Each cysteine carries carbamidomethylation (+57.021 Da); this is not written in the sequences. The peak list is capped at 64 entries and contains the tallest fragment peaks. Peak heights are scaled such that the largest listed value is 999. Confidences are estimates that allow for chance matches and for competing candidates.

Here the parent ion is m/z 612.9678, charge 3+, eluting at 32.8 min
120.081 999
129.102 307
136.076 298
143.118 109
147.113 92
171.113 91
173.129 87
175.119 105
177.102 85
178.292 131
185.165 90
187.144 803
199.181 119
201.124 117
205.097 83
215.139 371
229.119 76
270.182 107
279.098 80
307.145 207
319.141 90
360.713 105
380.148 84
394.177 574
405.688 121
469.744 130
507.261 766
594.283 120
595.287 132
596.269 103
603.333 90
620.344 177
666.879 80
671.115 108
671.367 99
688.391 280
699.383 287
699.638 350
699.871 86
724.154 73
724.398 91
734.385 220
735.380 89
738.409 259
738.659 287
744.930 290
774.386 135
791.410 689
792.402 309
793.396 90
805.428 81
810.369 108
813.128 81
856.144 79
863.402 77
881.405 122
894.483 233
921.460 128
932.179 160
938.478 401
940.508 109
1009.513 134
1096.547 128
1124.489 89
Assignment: TLYDTFSAFGNILSCK, almost certain, 99%
Mass error: +2.8 ppm
Cleavages seen: 12 of 15
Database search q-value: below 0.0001
Taxon: Mus musculus
Measured neutral mass: 1835.882 Da
Identified fragments: y1 at 147.113 | y2 at 307.145 | y3 at 394.177 | y4 at 507.261 | y5 at 620.344 | y6 at 734.385 | y7 at 791.410 | y8 at 938.478 | y8(2+) at 469.744 | y9 at 1009.513 | y10 at 1096.547 | b2 at 215.139 | b5 at 594.283 | y1-H2O at 129.102 | y7-NH3 at 774.386 | y8-NH3 at 921.460 | b7-H2O at 810.369 | b8-H2O at 881.405 | a2 at 187.144 | internal LS-CO at 173.129 | internal FG-CO at 177.102 | internal LS at 201.124 | internal FG at 205.097 | internal YD at 279.098 | internal FGN at 319.141 | internal YDT at 380.148 | F immonium at 120.081 | Y immonium at 136.076

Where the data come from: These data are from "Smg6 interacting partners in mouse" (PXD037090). Sampled organism(s): Mus musculus. The protease here was trypsin. Instrument = LTQ Orbitrap Elite; fragmentation = HCD.